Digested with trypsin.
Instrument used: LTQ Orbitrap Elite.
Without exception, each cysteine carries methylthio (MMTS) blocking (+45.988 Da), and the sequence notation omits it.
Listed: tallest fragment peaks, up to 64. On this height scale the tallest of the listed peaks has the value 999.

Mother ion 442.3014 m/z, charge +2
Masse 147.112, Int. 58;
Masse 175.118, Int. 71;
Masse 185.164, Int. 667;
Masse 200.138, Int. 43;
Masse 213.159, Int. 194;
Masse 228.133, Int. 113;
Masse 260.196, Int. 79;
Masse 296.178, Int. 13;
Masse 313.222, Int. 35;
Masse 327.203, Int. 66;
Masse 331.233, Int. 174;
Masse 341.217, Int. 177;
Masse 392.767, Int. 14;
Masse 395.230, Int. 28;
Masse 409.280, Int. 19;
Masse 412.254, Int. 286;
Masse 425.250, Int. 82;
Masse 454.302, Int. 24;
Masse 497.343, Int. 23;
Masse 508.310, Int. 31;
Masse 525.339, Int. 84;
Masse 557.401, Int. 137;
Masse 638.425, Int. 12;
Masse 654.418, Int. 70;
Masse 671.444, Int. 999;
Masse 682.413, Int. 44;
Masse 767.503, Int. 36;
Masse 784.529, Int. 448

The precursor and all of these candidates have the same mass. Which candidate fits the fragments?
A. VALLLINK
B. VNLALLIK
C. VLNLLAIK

Result: C, VLNLLAIK. Matched fragment ions of the b and y series: 3 for A, 6 for B and 9 for C.

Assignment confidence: 99%
Assigned peaks: y1 at 147.112, y2 at 260.196, y3 at 331.233, y5 at 557.401, y6 at 671.444, y7 at 784.529, y7^2+ at 392.767, b2 at 213.159, b3 at 327.203, y3-H2O at 313.222, y6-NH3 at 654.418, y7-NH3 at 767.503, a2 at 185.164, internal LN-CO at 200.138, internal LN at 228.133, internal LNL at 341.217, internal NLLA at 412.254, internal LNLL at 454.302